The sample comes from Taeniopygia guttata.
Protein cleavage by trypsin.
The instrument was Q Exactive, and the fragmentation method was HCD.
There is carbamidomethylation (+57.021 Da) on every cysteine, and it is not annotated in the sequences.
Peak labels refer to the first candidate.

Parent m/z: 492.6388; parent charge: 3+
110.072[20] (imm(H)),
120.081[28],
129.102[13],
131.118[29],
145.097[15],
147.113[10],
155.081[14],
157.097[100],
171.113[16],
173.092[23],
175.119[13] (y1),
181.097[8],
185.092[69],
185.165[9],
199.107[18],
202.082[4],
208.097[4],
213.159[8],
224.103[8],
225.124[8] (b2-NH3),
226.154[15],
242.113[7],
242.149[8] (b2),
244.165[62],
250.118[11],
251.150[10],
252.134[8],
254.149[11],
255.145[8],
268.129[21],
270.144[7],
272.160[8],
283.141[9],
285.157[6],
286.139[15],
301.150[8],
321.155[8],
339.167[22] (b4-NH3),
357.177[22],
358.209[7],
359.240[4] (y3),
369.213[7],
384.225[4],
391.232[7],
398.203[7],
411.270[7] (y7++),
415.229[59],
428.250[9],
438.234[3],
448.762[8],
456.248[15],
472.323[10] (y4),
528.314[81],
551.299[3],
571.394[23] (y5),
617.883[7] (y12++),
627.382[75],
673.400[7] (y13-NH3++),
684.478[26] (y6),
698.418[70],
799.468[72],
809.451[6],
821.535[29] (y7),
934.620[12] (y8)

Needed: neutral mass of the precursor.
1474.895 Da, obtained as 3 × (m/z − 1.00728).

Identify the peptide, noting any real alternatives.
IQGGSVLHLVLALR (0.99)

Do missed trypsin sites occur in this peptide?
The peptide contains none.

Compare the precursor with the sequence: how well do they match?
The error is -2.6 ppm, given a calculated m/z of 492.6401.